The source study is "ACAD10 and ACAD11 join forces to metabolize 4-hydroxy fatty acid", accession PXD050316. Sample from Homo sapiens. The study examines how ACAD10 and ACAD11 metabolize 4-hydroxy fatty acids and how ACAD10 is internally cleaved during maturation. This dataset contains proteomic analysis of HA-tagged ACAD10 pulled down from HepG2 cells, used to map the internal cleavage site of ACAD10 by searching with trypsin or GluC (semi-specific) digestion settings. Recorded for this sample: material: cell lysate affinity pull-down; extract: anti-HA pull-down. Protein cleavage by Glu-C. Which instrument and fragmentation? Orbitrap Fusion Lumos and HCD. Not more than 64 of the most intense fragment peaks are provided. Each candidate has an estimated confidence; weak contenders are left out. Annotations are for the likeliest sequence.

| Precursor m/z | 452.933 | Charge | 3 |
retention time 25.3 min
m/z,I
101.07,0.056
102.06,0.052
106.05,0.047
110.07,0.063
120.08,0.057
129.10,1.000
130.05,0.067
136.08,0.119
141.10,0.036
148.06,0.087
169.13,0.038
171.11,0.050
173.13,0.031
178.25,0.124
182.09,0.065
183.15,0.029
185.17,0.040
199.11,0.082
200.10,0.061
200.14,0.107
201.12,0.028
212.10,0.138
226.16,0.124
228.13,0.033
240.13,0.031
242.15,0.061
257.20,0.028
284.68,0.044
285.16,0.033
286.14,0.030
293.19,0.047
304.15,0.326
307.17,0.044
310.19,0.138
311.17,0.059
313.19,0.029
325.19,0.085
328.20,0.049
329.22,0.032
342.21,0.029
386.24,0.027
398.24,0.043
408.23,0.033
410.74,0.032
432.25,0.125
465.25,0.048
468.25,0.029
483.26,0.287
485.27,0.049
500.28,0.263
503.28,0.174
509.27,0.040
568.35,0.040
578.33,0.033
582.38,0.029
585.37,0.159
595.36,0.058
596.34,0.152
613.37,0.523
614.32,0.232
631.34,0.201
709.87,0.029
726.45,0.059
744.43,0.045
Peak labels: 106.05 (y1), 304.15 (y3), 432.25 (y4), 503.28 (y5), 631.34 (y6), 744.43 (y7), 329.22 (b3), 386.24 (b4), 500.28 (b5), 613.37 (b6), 726.45 (b7), 286.14 (y3-H2O), 485.27 (y5-H2O), 614.32 (y6-NH3), 307.17 (y6-H2O²⁺), 199.11 (b2-NH3), 483.26 (b5-NH3), 595.36 (b6-H2O), 596.34 (b6-NH3), 585.37 (a6), 171.11 (internal-LG), 173.13 (internal-SL-CO), 200.10 (internal-QA), 200.14 (internal-AK), 201.12 (internal-SL), 226.16 (internal-KP), 228.13 (internal-NI), 242.15 (internal-LQ), 285.16 (internal-LGN), 313.19 (internal-LQA), 328.20 (internal-QAK), 398.24 (internal-LGNI), 101.07 (imm. Q)
Candidates:
1) KSLGNILQAKPTS, near certain, 99%
Calculated monoisotopic mass: 1355.7773 Da
Cleavages seen: 9 of 12
Organism: Homo sapiens
Cleavage: one end was not made by the enzyme